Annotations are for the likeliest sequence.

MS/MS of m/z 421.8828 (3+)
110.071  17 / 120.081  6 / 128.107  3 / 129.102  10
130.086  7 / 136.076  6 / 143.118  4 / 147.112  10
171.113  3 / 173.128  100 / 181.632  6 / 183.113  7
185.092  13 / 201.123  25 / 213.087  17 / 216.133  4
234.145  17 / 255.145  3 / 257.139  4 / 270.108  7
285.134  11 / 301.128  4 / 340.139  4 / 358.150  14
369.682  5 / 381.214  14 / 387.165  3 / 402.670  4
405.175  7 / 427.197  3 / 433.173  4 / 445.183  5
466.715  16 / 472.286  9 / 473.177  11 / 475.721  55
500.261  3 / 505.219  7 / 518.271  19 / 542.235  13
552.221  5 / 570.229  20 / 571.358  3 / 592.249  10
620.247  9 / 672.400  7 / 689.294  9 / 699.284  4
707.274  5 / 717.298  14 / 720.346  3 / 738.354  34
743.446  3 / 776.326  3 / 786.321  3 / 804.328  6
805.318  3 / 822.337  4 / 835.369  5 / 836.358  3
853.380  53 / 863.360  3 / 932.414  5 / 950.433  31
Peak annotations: H immonium (110.071) | F immonium (120.081) | y1-H2O (129.102) | y1-NH3 (130.086) | Y immonium (136.076) | y1 (147.112) | a2 (173.128) | b2-H2O (183.113) | PD-CO internal (185.092) | b2 (201.123) | PD internal (213.087) | y2-H2O (216.133) | y2 (234.145) | HF-CO internal (257.139) | PDG internal (270.108) | HF internal (285.134) | YH internal (301.128) | GYH internal (358.150) | y6++ (369.682) | y3 (381.214) | y7++ (427.197) | PDGY internal (433.173) | y8-H2O++ (466.715) | DGYH internal (473.177) | y8++ (475.721) | y4-H2O (500.261) | GYHF internal (505.219) | y4 (518.271) | PDGYH internal (570.229) | PDGYHF internal (717.298) | y6-H2O (720.346) | y6 (738.354) | y7-H2O (835.369) | y7-NH3 (836.358) | y7 (853.380) | y8-H2O (932.414) | y8 (950.433)
Call: ISLPDGYHFSK
Probability: 0.99
PTMs: none
Precursor mass error: -2.3 ppm
Explained intensity: 81%
Backbone bonds with an ion: 8 of 10
Measured neutral mass: 1262.627 Da

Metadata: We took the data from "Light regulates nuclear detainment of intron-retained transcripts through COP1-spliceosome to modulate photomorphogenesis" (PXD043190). The sample analysed here came from Arabidopsis thaliana. Experimental condition: genotype: DCS2 overexpression (YFP tag); treatment: immunoprecipitation bait DCS2 (YFP tag). Cleavage enzyme: trypsin. Spectra were acquired by HCD fragmentation; the instrument was Orbitrap Fusion.